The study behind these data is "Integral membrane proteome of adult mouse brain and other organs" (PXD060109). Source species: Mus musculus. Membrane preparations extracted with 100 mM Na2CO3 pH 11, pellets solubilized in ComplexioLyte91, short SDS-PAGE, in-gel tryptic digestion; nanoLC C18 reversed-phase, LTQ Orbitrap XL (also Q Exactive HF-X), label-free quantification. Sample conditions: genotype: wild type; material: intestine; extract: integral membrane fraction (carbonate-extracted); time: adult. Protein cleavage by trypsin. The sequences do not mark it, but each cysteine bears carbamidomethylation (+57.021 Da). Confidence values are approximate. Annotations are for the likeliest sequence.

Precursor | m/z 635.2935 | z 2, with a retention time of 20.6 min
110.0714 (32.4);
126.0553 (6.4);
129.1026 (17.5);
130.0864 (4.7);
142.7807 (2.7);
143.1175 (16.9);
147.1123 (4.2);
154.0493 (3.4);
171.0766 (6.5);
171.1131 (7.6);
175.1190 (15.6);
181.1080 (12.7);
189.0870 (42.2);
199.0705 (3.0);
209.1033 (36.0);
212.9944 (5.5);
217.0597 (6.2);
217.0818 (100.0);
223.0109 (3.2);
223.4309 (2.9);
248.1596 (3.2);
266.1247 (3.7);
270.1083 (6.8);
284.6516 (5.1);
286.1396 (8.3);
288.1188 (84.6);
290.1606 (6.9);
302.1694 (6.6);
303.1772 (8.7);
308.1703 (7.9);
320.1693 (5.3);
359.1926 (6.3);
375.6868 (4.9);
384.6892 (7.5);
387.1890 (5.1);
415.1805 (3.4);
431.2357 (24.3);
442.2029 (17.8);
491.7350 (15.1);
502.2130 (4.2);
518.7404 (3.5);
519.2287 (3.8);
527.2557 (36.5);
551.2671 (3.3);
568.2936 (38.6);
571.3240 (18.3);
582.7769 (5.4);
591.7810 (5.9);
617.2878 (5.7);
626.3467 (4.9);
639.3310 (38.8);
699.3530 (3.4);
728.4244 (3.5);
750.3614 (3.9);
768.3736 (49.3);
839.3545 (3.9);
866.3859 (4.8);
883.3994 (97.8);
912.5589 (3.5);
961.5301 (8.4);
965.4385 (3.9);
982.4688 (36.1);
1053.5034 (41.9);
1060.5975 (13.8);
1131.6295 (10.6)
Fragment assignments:
175.1190,y1
303.1772,y2
431.2357,y3
568.2936,y4
639.3310,y5
320.1693,y5++
768.3736,y6
384.6892,y6++
883.3994,y7
442.2029,y7++
982.4688,y8
491.7350,y8++
1053.5034,y9
527.2557,y9++
591.7810,y10++
217.0818,b2
288.1188,b3
387.1890,b4
502.2130,b5
839.3545,b8
551.2671,y4-NH3
750.3614,y6-H2O
375.6868,y6-H2O++
965.4385,y8-NH3
518.7404,y9-NH3++
582.7769,y10-H2O++
199.0705,b2-H2O
270.1083,b3-H2O
189.0870,a2
359.1926,a4
143.1175,int AV-CO
171.1131,int AV
181.1080,int AH-CO
209.1033,int AH
266.1247,int HQ
286.1396,int AVD
415.1805,int EAVD
110.0714,Imm-H
Peptide candidates: {"SEAVDEAHQQR": "99%"}
Elemental formula: C50H80N18O21
Calculated mass: 1268.5745 Da
Mass error: -1.6 ppm
Intensity explained: 83%
Bond coverage: 10 of 10
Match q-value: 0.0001
Protein match: H-2 class I histocompatibility antigen, D-37 alpha chain (H2-T23, P06339)
Location: 167-177
Protein's organism: Mus musculus
Precursor neutral mass: 1268.572 Da
Residues the ladder does not order: none